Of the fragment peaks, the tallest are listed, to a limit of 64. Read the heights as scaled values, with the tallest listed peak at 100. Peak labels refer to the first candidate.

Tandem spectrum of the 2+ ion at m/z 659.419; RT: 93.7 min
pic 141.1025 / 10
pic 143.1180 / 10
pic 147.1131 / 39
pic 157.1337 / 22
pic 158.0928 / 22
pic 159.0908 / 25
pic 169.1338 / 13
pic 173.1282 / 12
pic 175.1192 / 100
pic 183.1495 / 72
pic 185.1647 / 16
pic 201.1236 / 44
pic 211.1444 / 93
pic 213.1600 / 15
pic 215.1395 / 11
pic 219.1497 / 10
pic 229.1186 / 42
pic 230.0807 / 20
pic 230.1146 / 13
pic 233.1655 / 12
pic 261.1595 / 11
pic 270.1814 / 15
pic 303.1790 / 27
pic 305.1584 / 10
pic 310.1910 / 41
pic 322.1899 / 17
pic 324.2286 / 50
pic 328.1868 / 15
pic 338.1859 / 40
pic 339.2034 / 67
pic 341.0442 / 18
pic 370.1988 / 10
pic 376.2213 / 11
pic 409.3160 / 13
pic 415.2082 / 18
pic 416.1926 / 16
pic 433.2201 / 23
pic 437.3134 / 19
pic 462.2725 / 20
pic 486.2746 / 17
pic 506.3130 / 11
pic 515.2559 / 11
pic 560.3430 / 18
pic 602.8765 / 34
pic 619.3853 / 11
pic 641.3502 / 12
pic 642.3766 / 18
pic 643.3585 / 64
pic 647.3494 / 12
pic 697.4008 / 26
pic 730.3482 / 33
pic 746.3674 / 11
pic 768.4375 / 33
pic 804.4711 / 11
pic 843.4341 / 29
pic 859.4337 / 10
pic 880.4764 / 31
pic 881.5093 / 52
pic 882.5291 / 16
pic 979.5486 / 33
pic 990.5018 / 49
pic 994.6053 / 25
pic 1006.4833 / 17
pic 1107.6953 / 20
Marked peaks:
* 147.11 = y1
* 376.22 = y3
* 560.34 = y5
* 697.40 = y6
* 768.44 = y7
* 994.61 = y9
* 1107.70 = y10
* 602.88 = y11^2
* 211.14 = b2
* 324.23 = b3
* 437.31 = b4
* 183.15 = a2
* 409.32 = a4
* 322.19 = int. LAH
Call: LPLLLAHALTQK (prob. 99%)
Formula: C62H108N16O15
Matched intensity: 29%
Measured neutral mass: 1316.823 Da
Order not fixed by the main ion series: A8-L9, T10-Q11

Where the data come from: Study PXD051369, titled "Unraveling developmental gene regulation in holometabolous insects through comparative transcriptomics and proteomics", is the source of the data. The sample was sourced from Bombyx mori. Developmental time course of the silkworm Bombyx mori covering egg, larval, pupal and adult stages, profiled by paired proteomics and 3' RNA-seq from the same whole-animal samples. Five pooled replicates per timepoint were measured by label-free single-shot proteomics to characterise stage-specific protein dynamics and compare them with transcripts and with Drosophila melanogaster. Conditions of this sample: material: whole animal; time: egg, freshly laid (white); stage: egg. The protease used was trypsin. Instrument: Orbitrap Exploris 480 (fragmentation by HCD).